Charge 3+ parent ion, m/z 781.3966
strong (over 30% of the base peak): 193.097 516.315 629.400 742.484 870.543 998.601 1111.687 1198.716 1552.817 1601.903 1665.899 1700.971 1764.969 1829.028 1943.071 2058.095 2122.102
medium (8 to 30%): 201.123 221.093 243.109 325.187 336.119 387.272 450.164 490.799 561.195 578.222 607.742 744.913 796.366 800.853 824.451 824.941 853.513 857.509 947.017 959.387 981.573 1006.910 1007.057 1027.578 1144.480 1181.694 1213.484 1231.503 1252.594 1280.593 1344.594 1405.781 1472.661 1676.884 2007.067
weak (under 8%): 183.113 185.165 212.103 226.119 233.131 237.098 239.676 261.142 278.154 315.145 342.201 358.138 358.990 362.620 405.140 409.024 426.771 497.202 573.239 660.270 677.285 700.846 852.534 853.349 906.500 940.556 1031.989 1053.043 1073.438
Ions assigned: none made
Match: unidentified
Neutral mass: 2341.168 Da

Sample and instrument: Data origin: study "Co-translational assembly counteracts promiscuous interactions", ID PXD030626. Organism: Saccharomyces cerevisiae. Strep-Tactin affinity pull-down eluates reduced (TCEP), alkylated (IAA), S-trap tryptic digestion, OASIS desalting; nano-LC C18 (50 cm) 90 min gradient, data-dependent HCD on Orbitrap Fusion Lumos. Recorded for this sample: material: affinity pull-down eluate. Proteins were digested with trypsin. The mass spectrometer was Orbitrap Fusion Lumos. Fragment m/z values are singly charged equivalents where a charge could be assigned, and as recorded otherwise.